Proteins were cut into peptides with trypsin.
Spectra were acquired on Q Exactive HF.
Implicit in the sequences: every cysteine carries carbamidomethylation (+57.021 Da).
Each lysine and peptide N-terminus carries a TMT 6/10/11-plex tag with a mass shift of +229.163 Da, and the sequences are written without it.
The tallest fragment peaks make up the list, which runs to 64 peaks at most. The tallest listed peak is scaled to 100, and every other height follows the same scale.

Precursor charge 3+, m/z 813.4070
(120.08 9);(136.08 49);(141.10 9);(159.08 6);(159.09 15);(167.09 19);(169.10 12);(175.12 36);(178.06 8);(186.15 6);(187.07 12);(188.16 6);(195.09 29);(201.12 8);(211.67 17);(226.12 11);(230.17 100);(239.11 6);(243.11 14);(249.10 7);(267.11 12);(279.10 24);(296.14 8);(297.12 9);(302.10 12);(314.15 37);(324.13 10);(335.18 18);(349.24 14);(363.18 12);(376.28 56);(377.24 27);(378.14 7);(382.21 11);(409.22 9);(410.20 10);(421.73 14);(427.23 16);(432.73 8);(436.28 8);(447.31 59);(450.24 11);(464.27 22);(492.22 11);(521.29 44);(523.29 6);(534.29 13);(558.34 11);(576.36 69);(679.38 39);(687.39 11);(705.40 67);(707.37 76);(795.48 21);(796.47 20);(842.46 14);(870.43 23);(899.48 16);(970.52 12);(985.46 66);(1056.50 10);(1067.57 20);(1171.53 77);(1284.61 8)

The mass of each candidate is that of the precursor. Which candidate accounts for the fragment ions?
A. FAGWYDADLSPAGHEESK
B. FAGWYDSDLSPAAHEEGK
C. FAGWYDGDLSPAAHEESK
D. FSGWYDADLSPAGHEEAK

Answer: D
Matches (b and y ions) = 2 for A, 10 for B, 2 for C and 20 for D.

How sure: 0.99
Fragment assignments:
- 376.28: y1+
- 447.31: y2+
- 576.36: y3+
- 705.40: y4+
- 842.46: y5+
- 421.73: y5++
- 899.48: y6+
- 450.24: y6++
- 970.52: y7+
- 1067.57: y8+
- 534.29: y8++
- 377.24: b1+
- 464.27: b2+
- 521.29: b3+
- 707.37: b4+
- 870.43: b5+
- 985.46: b6+
- 1056.50: b7+
- 1171.53: b8+
- 1284.61: b9+
- 558.34: y3-H2O+
- 687.39: y4-H2O+
- 349.24: a1+
- 436.28: a2+
- 679.38: a4+
- 141.10: PA-CO internal
- 159.08: DA-CO internal
- 167.09: GH-CO internal
- 169.10: PA internal
- 187.07: DA internal
- 195.09: GH internal
- 201.12: LS internal
- 226.12: PAG internal
- 239.11: HE-CO internal
- 249.10: HE-H2O internal
- 267.11: HE internal
- 279.10: YD internal
- 302.10: DAD internal
- 324.13: GHE internal
- 363.18: PAGH internal
- 492.22: PAGHE internal
- 120.08: imm. F
- 136.08: imm. Y
- 159.09: imm. W
- 230.17: tag ion